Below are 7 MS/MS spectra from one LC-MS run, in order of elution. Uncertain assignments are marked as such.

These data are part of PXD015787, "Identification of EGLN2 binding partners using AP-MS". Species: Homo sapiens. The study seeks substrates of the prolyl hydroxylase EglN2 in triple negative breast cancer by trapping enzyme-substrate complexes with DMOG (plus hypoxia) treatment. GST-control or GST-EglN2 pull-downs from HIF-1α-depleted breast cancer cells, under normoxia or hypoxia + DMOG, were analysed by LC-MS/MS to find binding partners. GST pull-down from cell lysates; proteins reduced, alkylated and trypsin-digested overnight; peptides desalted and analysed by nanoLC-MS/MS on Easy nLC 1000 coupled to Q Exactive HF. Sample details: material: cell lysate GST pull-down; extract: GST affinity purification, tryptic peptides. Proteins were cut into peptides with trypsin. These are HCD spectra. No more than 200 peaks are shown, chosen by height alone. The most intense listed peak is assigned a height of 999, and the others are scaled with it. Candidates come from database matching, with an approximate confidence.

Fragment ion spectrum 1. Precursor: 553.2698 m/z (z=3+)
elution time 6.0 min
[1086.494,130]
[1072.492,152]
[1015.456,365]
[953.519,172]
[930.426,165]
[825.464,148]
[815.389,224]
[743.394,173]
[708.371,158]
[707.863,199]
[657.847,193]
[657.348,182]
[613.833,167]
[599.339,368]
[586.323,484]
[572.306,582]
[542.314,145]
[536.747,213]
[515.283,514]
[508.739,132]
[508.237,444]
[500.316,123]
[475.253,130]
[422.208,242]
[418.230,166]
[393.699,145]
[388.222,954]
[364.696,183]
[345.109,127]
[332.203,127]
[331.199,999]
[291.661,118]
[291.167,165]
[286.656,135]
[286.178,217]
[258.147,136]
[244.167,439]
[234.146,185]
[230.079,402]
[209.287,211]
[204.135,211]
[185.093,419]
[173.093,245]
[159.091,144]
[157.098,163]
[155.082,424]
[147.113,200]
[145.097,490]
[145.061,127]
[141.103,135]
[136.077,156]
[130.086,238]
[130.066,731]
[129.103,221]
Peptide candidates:
1) RK(+57.02)WAEDGGDAPSPSK (0.40)
2) (+57.02)-RKWAEDGGDAPSPSK (0.20)
3) RKWAE(+57.02)DGGDAPSPSK (0.05)
4) another sequence or form (0.35)
Labelled peaks (first sequence): y1-H2O (129.103) | y1-NH3 (130.086) | y1 (147.113) | y3-H2O++ (157.098) | immonium W (159.091) | int. DGG (230.079) | y2 (234.146) | y5++ (258.147) | b4-H2O++ (291.167) | b4-NH3++ (291.661) | y3 (331.199) | y3 13C (332.203) | b5++ (364.696) | y4 (418.230) | b6++ (422.208) | a3 (500.316) | y5 (515.283) | b9++ (536.747) | y6 (586.323) | b4 (599.339) | y9 (815.389) | y10 (930.426) | b9 (1072.492)

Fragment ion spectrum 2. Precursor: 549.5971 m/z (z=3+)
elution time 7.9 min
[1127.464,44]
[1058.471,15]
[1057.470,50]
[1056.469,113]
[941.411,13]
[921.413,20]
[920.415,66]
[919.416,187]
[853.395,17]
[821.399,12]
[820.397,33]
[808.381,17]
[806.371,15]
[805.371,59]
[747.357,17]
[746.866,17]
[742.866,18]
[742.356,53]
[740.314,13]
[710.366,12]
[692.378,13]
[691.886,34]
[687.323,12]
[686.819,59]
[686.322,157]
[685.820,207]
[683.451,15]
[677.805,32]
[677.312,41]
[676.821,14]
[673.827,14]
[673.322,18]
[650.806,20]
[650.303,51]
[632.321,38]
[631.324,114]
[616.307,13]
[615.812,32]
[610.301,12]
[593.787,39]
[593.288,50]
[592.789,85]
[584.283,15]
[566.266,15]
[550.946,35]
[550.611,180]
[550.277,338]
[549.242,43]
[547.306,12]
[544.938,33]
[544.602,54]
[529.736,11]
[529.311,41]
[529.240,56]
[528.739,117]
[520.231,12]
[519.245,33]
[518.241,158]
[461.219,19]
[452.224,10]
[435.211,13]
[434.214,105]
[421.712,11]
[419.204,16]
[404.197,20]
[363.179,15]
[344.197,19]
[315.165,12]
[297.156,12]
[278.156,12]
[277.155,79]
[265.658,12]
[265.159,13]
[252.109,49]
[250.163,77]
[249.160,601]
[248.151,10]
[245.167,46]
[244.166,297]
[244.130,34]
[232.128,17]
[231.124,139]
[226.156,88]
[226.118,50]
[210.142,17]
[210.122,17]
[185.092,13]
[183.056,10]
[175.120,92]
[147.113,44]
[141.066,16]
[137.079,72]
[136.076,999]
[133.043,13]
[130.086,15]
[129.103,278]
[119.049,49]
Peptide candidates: unassigned

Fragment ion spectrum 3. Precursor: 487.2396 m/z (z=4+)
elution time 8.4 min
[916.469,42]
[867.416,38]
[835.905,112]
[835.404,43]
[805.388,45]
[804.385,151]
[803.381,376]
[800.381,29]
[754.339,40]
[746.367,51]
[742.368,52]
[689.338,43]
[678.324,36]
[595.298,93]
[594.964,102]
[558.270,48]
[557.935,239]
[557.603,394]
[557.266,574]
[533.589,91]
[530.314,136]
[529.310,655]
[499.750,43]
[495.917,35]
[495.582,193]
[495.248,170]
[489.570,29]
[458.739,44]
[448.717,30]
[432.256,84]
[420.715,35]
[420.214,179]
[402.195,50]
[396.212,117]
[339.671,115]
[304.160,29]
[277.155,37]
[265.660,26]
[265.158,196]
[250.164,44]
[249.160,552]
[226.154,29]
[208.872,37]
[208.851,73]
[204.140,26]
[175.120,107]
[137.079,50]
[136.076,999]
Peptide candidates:
1) YIADKH(+57.02)NMLGGC(+57.02)PKER (0.50)
2) YIADK(+57.02)HNMLGGC(+57.02)PKER (0.15)
3) YIADKHNM(+57.02)LGGC(+57.02)PKER (0.05)
4) another sequence or form (0.30)
Labelled peaks (first sequence): immonium Y (136.076) | immonium Y 13C (137.079) | y1 (175.120) | int. PK (226.154) | a2 (249.160) | a2 13C (250.164) | y4++ (265.158) | y4++ 13C (265.660) | b2 (277.155) | y2 (304.160) | y7++ (402.195) | y3 (432.256) | y8++ (458.739) | y12+++ (495.248) | y12+++ 13C (495.582) | y12+++ 13C2 (495.917) | y4 (529.310) | y4 13C (530.314) | y13+++ (533.589) | y14+++ (557.266) | y14+++ 13C (557.603) | y14+++ 13C2 (557.935) | y14+++ 13C3 (558.270) | y15+++ (594.964) | y15+++ 13C (595.298) | y11++ (678.324) | y5 (689.338) | y12++ (742.368) | y6 (746.367) | y7 (803.381) | y7 13C (804.385) | y7 13C2 (805.388) | y14++ (835.404) | y8 (916.469)

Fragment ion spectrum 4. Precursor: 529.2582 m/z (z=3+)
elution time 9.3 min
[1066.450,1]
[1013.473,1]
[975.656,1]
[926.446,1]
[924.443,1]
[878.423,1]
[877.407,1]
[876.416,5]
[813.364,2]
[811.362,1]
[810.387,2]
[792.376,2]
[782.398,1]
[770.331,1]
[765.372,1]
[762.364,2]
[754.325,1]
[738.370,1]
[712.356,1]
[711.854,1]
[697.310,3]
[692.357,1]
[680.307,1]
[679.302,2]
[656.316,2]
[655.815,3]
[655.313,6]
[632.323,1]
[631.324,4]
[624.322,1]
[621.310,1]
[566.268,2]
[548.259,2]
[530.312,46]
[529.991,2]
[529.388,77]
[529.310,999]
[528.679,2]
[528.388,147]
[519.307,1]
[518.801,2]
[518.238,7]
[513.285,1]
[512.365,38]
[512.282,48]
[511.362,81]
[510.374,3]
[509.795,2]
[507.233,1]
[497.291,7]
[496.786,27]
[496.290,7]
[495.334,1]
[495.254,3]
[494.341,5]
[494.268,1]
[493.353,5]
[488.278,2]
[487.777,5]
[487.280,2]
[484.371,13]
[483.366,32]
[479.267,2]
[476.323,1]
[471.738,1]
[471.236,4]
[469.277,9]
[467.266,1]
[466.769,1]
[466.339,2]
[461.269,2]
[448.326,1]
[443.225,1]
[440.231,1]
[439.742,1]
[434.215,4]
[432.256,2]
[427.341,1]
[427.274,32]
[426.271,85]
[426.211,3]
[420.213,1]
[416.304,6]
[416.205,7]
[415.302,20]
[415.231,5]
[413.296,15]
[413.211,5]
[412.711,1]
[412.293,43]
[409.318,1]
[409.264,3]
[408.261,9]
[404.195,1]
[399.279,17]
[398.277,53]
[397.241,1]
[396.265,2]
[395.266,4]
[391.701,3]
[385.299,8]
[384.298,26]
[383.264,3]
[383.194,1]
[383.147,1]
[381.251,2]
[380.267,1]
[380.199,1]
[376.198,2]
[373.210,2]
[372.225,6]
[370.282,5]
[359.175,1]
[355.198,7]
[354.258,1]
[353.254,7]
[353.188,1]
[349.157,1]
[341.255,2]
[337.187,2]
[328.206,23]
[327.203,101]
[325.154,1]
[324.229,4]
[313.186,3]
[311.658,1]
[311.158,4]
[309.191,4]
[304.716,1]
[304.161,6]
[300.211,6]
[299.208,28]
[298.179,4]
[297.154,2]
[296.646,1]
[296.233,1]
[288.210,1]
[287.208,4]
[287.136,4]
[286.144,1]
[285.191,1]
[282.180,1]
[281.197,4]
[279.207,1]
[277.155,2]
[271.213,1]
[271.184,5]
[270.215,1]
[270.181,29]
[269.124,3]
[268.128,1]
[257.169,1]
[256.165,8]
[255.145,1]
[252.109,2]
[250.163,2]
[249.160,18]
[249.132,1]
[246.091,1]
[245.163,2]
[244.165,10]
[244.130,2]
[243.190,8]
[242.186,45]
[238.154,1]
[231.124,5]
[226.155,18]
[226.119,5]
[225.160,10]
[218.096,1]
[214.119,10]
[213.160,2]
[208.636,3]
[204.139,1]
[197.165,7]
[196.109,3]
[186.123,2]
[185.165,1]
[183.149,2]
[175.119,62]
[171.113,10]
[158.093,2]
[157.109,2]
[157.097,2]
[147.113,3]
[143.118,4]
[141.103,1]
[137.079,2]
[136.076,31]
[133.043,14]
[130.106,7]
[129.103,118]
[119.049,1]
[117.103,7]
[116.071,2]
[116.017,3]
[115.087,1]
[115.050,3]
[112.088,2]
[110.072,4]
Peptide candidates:
1) YIAD(-18.01)KHNMLGGC(+57.02)PK (0.35)
2) another sequence or form (0.65)
Labelled peaks: immonium H (110.072) | y1-H2O (129.103) | y1-H2O 13C (130.106) | immonium C(cam) (133.043) | immonium Y (136.076) | immonium Y 13C (137.079) | y1 (147.113) | y2-H2O (226.155) | y2 (244.165) | a2 (249.160) | a2 13C (250.163) | b2 (277.155) | y3 (404.195) | b7++ (412.711) | y9++ (507.233) | y5 (518.238) | y6 (631.324) | y6 13C (632.323) | y12++ (655.313) | y12++ 13C (655.815) | y12++ 13C2 (656.316) | b6-H2O (692.357) | y13++ (711.854) | y13++ 13C (712.356) | y7 (762.364) | y8 (876.416) | y9 (1013.473)

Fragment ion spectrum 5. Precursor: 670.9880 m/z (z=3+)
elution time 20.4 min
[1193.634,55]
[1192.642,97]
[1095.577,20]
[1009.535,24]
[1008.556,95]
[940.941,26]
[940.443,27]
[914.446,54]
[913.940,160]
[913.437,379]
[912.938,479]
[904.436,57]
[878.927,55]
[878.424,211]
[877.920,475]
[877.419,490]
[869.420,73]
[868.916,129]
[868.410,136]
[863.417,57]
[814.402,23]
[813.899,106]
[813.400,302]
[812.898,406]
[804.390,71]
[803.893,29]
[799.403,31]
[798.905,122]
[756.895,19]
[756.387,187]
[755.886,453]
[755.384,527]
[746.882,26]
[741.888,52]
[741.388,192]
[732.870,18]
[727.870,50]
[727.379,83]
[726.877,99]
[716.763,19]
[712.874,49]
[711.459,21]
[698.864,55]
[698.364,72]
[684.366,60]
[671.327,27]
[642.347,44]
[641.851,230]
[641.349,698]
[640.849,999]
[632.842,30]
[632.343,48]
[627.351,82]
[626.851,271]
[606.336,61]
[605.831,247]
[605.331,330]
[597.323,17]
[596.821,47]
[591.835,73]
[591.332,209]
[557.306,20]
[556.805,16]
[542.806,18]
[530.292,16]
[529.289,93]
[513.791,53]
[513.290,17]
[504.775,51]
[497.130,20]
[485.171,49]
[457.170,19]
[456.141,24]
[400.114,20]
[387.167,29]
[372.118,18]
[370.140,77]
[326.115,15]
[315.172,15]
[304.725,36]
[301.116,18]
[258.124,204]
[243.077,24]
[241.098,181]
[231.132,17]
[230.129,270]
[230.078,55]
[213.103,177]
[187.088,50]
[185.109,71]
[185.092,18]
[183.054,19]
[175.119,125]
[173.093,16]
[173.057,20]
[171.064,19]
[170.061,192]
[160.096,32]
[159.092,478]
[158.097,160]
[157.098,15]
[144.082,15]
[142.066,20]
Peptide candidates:
1) WAEDGGDAPSPS(+27.99)KRPWAR (0.45)
2) WAEDGGDAPSPSK(+27.99)RPWAR (0.40)
3) another sequence or form (0.15)
Labelled peaks (first sequence): int. PS-CO (157.098) | immonium W (159.092) | immonium W 13C (160.096) | int. DG (173.057) | y1 (175.119) | int. PS (185.092) | int. DGG (230.078) | a2 (230.129) | a2 13C (231.132) | b2 (258.124) | int. GGDA (301.116) | b3 (387.167) | y8-NH3++ (504.775) | y8++ (513.290) | y4 (529.289) | y4 13C (530.292) | y9++ (556.805) | y9++ 13C (557.306) | y10-NH3++ (596.821) | y10-NH3++ 13C (597.323) | y10++ (605.331) | y10++ 13C (605.831) | y10++ 13C2 (606.336) | y11-NH3++ (632.343) | y11-NH3++ 13C (632.842) | y11++ (640.849) | y11++ 13C (641.349) | y11++ 13C2 (641.851) | y11++ 13C3 (642.347) | y12++ (698.364) | y12++ 13C (698.864) | y13++ (726.877) | y13++ 13C (727.379) | y14++ (755.384) | y14++ 13C (755.886) | y14++ 13C2 (756.387) | y14++ 13C3 (756.895) | y15-H2O++ (803.893) | y15-NH3++ (804.390) | y15++ (812.898) | y15++ 13C (813.400) | y15++ 13C2 (813.899) | y15++ 13C3 (814.402) | y16-H2O++ (868.410) | y16-H2O++ 13C (868.916) | y16-H2O++ 13C2 (869.420) | y16++ (877.419) | y16++ 13C (877.920) | y16++ 13C2 (878.424) | y16++ 13C3 (878.927) | y17++ (912.938) | y17++ 13C (913.437) | y17++ 13C2 (913.940) | y17++ 13C3 (914.446) | y9-NH3 (1095.577)

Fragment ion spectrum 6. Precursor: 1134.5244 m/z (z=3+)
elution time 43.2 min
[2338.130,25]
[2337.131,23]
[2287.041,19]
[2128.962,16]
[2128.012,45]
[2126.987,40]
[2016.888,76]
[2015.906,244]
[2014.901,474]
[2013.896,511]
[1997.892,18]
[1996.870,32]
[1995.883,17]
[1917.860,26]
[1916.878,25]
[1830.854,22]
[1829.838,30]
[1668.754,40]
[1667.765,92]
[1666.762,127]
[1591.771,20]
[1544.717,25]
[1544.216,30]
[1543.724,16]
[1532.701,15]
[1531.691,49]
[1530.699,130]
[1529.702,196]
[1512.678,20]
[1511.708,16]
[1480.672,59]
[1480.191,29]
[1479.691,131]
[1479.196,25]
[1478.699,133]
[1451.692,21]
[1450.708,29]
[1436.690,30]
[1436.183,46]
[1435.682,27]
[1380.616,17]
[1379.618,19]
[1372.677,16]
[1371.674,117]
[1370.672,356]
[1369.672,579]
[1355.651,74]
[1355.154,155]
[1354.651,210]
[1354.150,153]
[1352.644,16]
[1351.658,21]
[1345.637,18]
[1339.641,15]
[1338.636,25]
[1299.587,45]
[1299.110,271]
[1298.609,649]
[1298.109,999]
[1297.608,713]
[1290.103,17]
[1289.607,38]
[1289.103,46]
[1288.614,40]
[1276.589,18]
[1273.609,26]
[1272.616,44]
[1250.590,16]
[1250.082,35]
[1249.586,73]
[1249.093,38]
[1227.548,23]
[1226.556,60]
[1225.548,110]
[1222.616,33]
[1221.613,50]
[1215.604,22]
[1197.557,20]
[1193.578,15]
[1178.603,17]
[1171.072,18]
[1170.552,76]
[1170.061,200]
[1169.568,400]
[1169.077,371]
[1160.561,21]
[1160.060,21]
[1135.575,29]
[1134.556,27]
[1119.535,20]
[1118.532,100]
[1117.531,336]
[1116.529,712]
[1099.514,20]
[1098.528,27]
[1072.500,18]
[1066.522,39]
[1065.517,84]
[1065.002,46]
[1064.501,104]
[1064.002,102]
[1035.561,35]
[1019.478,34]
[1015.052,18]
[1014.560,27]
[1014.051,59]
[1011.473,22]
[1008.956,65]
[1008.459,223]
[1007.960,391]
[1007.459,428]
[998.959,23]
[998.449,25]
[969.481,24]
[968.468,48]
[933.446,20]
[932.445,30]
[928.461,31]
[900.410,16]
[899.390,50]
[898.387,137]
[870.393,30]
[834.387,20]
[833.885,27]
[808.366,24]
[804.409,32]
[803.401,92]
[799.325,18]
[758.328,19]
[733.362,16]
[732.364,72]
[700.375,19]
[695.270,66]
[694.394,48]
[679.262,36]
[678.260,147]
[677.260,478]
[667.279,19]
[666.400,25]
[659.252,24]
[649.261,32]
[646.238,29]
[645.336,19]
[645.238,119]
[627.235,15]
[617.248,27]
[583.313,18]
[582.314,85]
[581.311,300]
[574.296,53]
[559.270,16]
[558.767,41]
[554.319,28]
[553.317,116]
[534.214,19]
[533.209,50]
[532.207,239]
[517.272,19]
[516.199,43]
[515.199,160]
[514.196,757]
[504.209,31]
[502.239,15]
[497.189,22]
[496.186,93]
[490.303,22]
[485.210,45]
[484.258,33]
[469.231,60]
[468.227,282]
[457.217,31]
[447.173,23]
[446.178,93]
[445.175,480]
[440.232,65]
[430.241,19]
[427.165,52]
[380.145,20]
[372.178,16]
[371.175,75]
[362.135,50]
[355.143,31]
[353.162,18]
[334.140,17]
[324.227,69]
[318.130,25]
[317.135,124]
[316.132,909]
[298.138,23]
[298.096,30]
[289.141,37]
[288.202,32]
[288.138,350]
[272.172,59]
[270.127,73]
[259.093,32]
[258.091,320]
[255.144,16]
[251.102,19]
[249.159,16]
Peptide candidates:
1) (+27.99)-MGVESYLPC(+57.02)PLLPSYHC(+57.02)PGVPSEASAGSGTPR (0.85)
2) another sequence or form (0.15)
PTMs: formylation on the N-terminus, carbamidomethylation on C9 and carbamidomethylation on C17; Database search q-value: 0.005
Labelled peaks: int. SY (251.102) | y2-NH3 (255.144) | int. PC(+57.02) (258.091) | int. PC(+57.02) 13C (259.093) | y2 (272.172) | a3 (288.138) | a3 13C (289.141) | int. HC(+57.02) (298.096) | b3 (316.132) | b3 13C (317.135) | int. PLL (324.227) | int. PC(+57.02)P (355.143) | int. ESY-H2O (362.135) | int. LPC(+57.02) (371.175) | int. LPC(+57.02) 13C (372.178) | int. ESY (380.145) | b4-H2O (427.165) | y4 (430.241) | b4 (445.175) | b4 13C (446.178) | int. LPC(+57.02)P (468.227) | int. LPC(+57.02)P 13C (469.231) | int. C(+57.02)PLL (484.258) | a5 (504.209) | b5-H2O (514.196) | b5-H2O 13C (515.199) | b5-H2O 13C2 (516.199) | y5 (517.272) | b5 (532.207) | b5 13C (533.209) | b5 13C2 (534.214) | y12++ (558.767) | y12++ 13C (559.270) | y6 (574.296) | int. PC(+57.02)PLL (581.311) | int. PC(+57.02)PLL 13C (582.314) | int. PC(+57.02)PLL 13C2 (583.313) | y7 (645.336) | a6 (667.279) | b6-H2O (677.260) | b6-H2O 13C (678.260) | b6-H2O 13C2 (679.262) | b6 (695.270) | y8 (732.364) | y8 13C (733.362) | y9 (803.401) | y9 13C (804.409) | y17++ (833.885) | y17++ 13C (834.387) | y10 (932.445) | y10 13C (933.446) | y20-H2O++ (998.449) | y20-H2O++ 13C (998.959) | y20++ (1007.459) | y20++ 13C (1007.960) | y20++ 13C2 (1008.459) | y20++ 13C3 (1008.956) | y11 (1019.478) | y21++ (1064.002) | y21++ 13C (1064.501) | y21++ 13C2 (1065.002) | y12-H2O (1098.528) | y12 (1116.529) | y12 13C (1117.531) | y12 13C2 (1118.532) | y12 13C3 (1119.535) | y23-H2O++ (1160.060) | y23-H2O++ 13C (1160.561) | y23++ (1169.077) | y23++ 13C (1169.568) | y23++ 13C2 (1170.061) | y13 (1215.604) | y24++ (1249.093) | y24++ 13C (1249.586) | y24++ 13C2 (1250.082) | y24++ 13C3 (1250.590) | y14 (1272.616) | y14 13C (1273.609) | y25-H2O++ (1288.614) | y25++ (1297.608) | y25++ 13C (1298.109) | y25++ 13C2 (1298.609) | y25++ 13C3 (1299.110) | y26-NH3++ (1345.637) | y15-H2O (1351.658) | y15-NH3 (1352.644) | y26++ (1354.150) | y26++ 13C (1354.651) | y26++ 13C2 (1355.154) | y26++ 13C3 (1355.651) | y15 (1369.672) | y15 13C (1370.672) | y15 13C2 (1371.674) | y15 13C3 (1372.677) | y27++ (1435.682) | y27++ 13C (1436.183) | y27++ 13C2 (1436.690) | y16-NH3 (1512.678) | y16 (1529.702) | y16 13C (1530.699) | y16 13C2 (1531.691) | y16 13C3 (1532.701) | y29++ (1543.724) | y29++ 13C (1544.216) | y29++ 13C2 (1544.717) | y17 (1666.762) | y17 13C (1667.765) | y18 (1829.838) | y18 13C (1830.854) | y20-H2O (1995.883) | y20-NH3 (1996.870) | y20 (2013.896) | y20 13C (2014.901) | y20 13C2 (2015.906) | y21 (2126.987) | y23 (2337.131) | y23 13C (2338.130)

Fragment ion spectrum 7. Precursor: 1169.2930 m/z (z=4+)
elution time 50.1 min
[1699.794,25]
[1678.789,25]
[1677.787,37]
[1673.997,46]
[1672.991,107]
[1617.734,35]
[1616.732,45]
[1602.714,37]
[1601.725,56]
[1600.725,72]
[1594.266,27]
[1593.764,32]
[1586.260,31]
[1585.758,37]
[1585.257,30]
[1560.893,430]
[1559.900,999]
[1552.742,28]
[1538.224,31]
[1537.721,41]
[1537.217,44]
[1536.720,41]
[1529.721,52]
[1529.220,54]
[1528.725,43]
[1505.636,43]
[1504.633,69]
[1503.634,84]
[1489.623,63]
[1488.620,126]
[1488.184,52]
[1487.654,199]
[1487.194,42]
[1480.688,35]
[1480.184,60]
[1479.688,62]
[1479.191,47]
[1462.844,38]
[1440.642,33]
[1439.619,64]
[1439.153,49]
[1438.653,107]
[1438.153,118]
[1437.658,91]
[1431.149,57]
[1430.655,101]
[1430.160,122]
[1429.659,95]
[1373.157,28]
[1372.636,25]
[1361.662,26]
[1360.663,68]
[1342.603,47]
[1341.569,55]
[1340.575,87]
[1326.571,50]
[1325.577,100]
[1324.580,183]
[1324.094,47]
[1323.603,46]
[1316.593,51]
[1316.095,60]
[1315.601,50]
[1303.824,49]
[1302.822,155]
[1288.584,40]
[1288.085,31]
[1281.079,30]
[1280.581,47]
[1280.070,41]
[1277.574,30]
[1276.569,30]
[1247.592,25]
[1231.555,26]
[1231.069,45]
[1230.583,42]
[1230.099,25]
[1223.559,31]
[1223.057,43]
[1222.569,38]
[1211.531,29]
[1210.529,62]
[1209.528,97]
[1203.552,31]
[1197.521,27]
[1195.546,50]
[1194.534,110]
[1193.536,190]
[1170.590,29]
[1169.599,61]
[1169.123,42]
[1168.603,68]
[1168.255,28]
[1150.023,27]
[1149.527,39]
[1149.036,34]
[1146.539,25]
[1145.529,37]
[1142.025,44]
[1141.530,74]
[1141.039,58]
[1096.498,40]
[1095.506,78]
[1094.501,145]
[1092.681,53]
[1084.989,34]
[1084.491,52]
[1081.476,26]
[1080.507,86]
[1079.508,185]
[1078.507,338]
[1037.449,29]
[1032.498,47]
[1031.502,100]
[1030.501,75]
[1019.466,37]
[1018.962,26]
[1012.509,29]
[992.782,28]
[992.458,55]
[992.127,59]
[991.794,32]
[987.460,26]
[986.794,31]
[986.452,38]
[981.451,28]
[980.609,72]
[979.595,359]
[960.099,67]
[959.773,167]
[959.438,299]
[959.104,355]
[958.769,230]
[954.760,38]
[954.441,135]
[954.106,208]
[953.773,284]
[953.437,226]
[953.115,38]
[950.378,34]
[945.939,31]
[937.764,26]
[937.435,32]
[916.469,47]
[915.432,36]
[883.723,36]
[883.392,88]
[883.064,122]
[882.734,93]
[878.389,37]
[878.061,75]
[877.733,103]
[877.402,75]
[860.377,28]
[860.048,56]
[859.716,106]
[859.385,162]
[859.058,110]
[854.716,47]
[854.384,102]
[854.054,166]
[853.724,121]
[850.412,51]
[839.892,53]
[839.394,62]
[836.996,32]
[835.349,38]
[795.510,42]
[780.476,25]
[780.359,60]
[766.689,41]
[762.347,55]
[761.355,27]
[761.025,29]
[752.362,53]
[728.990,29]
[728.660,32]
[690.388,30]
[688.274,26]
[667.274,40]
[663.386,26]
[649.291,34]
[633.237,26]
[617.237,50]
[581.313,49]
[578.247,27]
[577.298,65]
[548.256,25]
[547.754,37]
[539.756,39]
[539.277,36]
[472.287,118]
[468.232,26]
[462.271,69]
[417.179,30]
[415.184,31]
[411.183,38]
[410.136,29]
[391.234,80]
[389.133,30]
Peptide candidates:
1) LC(+57.02)HKTYLN(+0.98)GDHVTHPDFM(+15.99)LYDALDVVLYMDPMC(+57.02)LDAFPK isolated at M+2 (0.90)
PTMs: carbamidomethylation on C2, deamidation on N8, oxidation on M18 and carbamidomethylation on C33
Labelled peaks: int. PMC(+57.02) (389.133) | y3 (391.234) | int. DFM(+15.99) (410.136) | b3 (411.183) | int. DALD (415.184) | y4 (462.271) | b4 (539.277) | y9++ (539.756) | y5 (577.298) | y6 (690.388) | b18+++ (728.660) | b18+++ 13C (728.990) | b13-NH3++ (762.347) | b14++ (839.394) | b14++ 13C (839.892) | y7 (850.412) | b21+++ (859.058) | b21+++ 13C (859.385) | b21+++ 13C2 (859.716) | b21+++ 13C3 (860.048) | b22+++ (882.734) | b22+++ 13C (883.064) | b22+++ 13C2 (883.392) | b22+++ 13C3 (883.723) | b7 (916.469) | b24+++ (958.769) | b24+++ 13C (959.104) | b24+++ 13C2 (959.438) | b24+++ 13C3 (959.773) | y8 (981.451) | b25+++ (991.794) | b25+++ 13C (992.127) | b25+++ 13C2 (992.458) | b17++ (1018.962) | b17++ 13C (1019.466) | b8 (1031.502) | b8 13C (1032.498) | y9 (1078.507) | y9 13C (1079.508) | y9 13C2 (1080.507) | b19++ (1149.036) | y10 (1193.536) | y10 13C (1194.534) | y10 13C2 (1195.546) | b10 (1203.552) | b20++ (1230.583) | b21++ (1288.085) | b21++ 13C (1288.584) | b22++ (1323.603) | b22++ 13C (1324.094) | y11 (1324.580) | y11 13C (1325.577) | y11 13C2 (1326.571) | b24++ (1437.658) | b24++ 13C (1438.153) | b24++ 13C2 (1438.653) | b24++ 13C3 (1439.153) | y24-H2O++ (1440.642) | b25++ (1487.194) | y12 (1487.654) | b26++ (1536.720) | b26++ 13C (1537.217) | b26++ 13C2 (1537.721) | b26++ 13C3 (1538.224) | y13 (1600.725) | y13 13C (1601.725) | b14 (1677.787) | b14 13C (1678.789) | y14 (1699.794)